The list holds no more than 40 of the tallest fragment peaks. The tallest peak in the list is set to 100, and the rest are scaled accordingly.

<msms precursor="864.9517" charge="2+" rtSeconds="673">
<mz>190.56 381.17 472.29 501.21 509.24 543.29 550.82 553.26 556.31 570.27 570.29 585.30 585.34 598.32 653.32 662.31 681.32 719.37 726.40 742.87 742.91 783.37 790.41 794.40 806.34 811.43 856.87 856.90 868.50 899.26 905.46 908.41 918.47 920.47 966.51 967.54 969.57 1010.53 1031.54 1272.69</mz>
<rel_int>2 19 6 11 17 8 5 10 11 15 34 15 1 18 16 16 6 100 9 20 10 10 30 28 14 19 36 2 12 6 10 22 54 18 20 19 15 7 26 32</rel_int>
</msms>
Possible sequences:
- NINDLQLQAPIQSM(ox)K [firm, 99%]
PTMs: oxidation on M14
Formula: C73H125N21O25S
Explained intensity: 53%
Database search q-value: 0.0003
Precursor neutral mass: 1727.889 Da
Peak assignments:
509.24	y4
553.26	b5-NH3
570.29	b5
681.32	b6-NH3
719.37	y6
742.87	y13-NH3++
790.41	y7
794.40	b7-NH3
811.43	b7
918.47	y8
1010.53	b9
1031.54	y9
1272.69	y11

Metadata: The peptides come from proteins digested with trypsin.